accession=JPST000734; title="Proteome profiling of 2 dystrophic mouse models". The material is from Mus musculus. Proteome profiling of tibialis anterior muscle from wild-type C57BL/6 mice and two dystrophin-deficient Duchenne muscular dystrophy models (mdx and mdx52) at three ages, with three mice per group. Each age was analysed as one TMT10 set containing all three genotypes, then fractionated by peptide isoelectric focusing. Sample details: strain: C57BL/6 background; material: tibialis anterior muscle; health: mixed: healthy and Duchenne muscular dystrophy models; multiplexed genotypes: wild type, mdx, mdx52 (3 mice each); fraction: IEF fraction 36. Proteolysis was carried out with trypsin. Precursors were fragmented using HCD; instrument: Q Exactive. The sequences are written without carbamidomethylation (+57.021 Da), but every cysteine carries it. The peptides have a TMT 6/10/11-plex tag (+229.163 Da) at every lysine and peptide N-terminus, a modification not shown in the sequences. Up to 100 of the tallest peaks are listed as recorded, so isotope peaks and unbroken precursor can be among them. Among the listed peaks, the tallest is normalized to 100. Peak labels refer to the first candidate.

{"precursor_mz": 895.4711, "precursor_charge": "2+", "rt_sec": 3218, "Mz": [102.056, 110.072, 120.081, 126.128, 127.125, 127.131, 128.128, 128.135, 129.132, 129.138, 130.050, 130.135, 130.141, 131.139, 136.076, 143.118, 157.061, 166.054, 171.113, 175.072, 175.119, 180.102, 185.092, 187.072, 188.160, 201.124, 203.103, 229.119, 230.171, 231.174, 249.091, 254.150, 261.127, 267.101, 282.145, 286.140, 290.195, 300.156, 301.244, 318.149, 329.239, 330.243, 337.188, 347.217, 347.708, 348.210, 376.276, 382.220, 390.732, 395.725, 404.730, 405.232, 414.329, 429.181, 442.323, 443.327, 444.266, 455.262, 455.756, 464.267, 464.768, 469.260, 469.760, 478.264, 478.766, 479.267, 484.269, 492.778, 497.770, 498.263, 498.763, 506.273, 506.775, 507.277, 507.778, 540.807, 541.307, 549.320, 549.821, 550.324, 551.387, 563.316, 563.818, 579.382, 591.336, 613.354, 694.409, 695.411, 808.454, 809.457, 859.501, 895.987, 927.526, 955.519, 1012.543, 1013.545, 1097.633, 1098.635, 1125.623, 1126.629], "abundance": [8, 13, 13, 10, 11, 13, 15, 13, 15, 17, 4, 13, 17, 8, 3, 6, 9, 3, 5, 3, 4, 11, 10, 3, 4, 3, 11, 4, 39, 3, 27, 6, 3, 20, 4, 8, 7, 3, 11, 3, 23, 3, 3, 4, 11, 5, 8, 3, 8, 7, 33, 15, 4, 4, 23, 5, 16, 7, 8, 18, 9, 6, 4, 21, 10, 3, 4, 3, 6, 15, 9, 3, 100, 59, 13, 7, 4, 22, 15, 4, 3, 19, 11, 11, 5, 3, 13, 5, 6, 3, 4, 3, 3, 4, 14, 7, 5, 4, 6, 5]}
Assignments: 267.10 y2 | 329.24 b1 | 442.32 b2 | 579.38 b3 | 694.41 b4 | 808.45 b5 | 955.52 b6 | 1012.54 b7 | 506.78 b7++ | 1125.62 b8 | 563.32 b8++ | 102.06 y1-H2O | 203.10 y2-CH4SO | 249.09 y2-H2O | 497.77 b7-H2O++ | 498.26 b7-NH3++ | 301.24 a1 | 414.33 a2 | 551.39 a3 | 927.53 a6 | 1097.63 a8 | 143.12 int(GI-CO) | 171.11 int(GI) | 187.07 int(EG) | 201.12 int(VE-CO) | 229.12 int(VE) | 261.13 int(LM(ox)) | 282.15 int(EGL-H2O) | 286.14 int(VEG) | 300.16 int(EGL) | 318.15 int(GLM(ox)) | 110.07 immonium H | 120.08 immonium F | 230.17 intact tag | 126.13 tag reporter | 127.13 tag reporter | 127.13 tag reporter | 128.13 tag reporter | 128.14 tag reporter | 129.13 tag reporter | 129.14 tag reporter | 130.14 tag reporter | 130.14 tag reporter | 131.14 tag reporter | 231.17 intact tag isotope | 330.24 b1 isotope | 443.33 b2 isotope | 498.76 b7-NH3++ isotope | 507.28 b7++ isotope | 507.78 b7++ 2nd isotope | 563.82 b8++ isotope | 695.41 b4 isotope | 809.46 b5 isotope | 1013.55 b7 isotope | 1098.64 a8 isotope | 1126.63 b8 isotope
Peptide: VIHDNFGIVEGLM(ox)T [secure]
PTMs: oxidation on M13
Formula: C77[13C]4H129N18[15N]O24S
Precursor mass error: -0.4 ppm
Explained intensity: 67%
Bond coverage: 9 of 13
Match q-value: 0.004